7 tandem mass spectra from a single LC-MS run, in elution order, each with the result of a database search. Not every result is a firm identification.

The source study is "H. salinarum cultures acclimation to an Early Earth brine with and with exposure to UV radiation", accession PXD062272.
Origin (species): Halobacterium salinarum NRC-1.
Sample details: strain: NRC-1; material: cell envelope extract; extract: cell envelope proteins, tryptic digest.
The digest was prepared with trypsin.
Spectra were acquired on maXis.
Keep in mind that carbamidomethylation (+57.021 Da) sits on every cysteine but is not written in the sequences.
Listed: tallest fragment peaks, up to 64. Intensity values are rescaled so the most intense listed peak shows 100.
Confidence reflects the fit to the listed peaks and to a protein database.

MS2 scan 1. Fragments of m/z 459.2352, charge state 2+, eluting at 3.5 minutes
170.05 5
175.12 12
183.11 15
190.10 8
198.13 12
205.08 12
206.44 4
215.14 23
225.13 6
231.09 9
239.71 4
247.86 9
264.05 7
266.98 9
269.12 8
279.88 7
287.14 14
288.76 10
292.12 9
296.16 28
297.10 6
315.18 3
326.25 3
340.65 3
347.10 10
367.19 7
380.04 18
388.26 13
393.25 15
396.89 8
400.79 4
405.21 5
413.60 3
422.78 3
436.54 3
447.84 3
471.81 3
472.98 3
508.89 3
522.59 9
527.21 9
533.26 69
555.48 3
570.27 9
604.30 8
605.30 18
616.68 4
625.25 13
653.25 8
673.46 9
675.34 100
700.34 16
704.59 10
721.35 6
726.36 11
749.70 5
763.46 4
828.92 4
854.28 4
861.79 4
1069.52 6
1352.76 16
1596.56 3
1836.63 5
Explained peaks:
y1 +R	175.12
y3 +TE	405.21
y4 +Q	533.26
y5 +A	604.30
y6 +A	675.34
y2-NH3	287.14
b2-H2O	225.13
b3-H2O	296.16
a2	215.14
Ranking:
* EIAAQTER	95%

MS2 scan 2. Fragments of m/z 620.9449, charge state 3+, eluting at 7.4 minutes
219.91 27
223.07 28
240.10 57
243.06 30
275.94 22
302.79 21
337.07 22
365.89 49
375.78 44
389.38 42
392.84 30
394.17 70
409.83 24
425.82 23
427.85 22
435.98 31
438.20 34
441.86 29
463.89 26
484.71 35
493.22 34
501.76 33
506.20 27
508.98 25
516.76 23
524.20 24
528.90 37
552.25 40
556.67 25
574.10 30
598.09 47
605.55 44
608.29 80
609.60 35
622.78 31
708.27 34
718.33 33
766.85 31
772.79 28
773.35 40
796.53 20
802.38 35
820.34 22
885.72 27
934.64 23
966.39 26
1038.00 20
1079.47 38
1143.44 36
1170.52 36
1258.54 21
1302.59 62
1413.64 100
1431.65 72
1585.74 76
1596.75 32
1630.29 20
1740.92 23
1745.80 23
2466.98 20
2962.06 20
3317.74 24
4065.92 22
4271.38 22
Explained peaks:
y9^2	552.25
y11 +AQ	1302.59
y12 +E	1431.65
y13^2 +T	766.85
y14^2 +A	802.38
y12-H2O	1413.64
y14-H2O	1585.74
b2-H2O	240.10
Ranking:
* EQATEAQQDAEAERER	90%

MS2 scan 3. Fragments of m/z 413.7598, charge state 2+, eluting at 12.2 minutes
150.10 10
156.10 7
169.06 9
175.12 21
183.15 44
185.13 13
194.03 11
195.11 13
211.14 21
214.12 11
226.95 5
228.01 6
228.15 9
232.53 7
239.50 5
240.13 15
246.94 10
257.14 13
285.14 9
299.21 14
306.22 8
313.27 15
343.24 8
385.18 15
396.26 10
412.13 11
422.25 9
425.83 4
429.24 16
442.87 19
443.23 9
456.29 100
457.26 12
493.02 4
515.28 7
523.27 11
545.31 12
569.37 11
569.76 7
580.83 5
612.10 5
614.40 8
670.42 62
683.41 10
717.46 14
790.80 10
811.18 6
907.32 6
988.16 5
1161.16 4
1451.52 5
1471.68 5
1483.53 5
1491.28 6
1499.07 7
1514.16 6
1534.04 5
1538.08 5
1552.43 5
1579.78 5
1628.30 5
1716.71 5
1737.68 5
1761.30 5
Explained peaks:
y1 +R	175.12
y4 +PLA	456.29
y5 +L	569.37
y6 +T	670.42
y2-H2O	228.15
b3-H2O	240.13
Ranking:
* GVTLPLAR	80%

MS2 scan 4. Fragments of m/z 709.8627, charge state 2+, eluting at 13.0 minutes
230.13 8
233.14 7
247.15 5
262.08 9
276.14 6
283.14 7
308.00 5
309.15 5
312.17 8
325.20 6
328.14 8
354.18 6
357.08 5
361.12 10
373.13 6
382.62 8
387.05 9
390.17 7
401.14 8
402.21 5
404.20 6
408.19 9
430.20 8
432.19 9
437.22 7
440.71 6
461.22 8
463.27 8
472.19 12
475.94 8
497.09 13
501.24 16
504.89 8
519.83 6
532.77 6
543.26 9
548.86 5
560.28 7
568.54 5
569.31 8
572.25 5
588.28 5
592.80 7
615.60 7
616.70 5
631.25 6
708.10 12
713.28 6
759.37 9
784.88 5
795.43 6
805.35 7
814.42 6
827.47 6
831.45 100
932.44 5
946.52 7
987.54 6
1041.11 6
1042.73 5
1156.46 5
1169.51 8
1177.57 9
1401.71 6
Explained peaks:
y8	831.45
y10 +GV	987.54
b4	432.19
b6 +GV	588.28
y8-NH3	814.42
b5-NH3	472.19
a4	404.20
a6	560.28
PNA internal	283.14
PNAFA internal	501.24
Ranking:
* VANM(+15.99)GVPNAFAVGR	50%

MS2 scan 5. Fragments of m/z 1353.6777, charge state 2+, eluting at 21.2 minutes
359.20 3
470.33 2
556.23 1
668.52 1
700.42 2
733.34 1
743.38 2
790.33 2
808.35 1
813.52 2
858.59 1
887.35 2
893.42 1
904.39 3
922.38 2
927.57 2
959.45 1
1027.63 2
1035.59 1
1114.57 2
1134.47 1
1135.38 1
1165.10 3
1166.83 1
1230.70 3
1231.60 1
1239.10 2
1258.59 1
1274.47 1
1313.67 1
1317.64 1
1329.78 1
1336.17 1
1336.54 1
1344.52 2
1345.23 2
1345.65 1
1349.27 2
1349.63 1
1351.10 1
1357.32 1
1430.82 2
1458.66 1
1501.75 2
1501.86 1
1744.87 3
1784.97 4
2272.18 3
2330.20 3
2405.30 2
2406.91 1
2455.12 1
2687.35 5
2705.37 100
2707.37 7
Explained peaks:
y4	470.33
y6 +ET	700.42
y12	1230.70
y13 +V	1329.78
y14 +T	1430.82
y15 +A	1501.86
y18 +PDA	1784.97
y24	2272.18
b9	808.35
b10 +N	922.38
b12 +PD	1134.47
b9-H2O	790.33
b10-H2O	904.39
b16-H2O	1458.66
Ranking:
* EFSAGSGATNPDAATVGFVGGIETPLIK	90%
Probable co-eluting peptide: IYVTPSSLVGSVGVISSVSENNGVPSR [z=2] - y3 359.20, y7 743.38, y9 959.45, y15 1501.75

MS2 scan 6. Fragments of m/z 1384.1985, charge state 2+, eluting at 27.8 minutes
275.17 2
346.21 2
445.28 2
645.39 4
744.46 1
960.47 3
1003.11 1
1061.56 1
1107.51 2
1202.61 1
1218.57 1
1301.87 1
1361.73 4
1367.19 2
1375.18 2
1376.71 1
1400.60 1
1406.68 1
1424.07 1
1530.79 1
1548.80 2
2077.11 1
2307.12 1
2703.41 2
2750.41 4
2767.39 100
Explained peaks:
y3 +GAK	275.17
y4 +A	346.21
y5 +V	445.28
y7 +SL	645.39
y8 +V	744.46
y14	1361.73
b9	960.47
b10 +M(+15.99)	1107.51
b12 +LW	1406.68
y15-NH3	1530.79
p-H2O^2	1375.18
p	2767.39
Ranking:
* QAFLTEQAAM(+15.99)LWDSTSNLVSLVAGAK	90%

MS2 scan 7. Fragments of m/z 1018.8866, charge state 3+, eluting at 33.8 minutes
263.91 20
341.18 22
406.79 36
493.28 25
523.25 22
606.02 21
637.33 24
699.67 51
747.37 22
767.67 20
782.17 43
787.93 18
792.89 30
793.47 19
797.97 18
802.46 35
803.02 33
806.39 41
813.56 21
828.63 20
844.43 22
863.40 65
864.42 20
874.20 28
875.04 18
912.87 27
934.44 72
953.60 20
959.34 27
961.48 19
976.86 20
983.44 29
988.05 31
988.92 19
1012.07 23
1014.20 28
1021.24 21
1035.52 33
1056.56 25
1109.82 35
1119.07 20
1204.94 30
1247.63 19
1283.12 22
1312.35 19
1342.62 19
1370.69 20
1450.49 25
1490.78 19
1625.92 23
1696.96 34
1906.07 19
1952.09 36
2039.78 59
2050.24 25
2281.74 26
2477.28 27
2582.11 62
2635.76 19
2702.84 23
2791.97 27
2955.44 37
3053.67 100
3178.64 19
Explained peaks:
y7	806.39
y8 +G	863.40
y9 +A	934.44
Ranking:
* STGVSDPVVVLLTASVVAIAAAVAGDTSQDLK	60%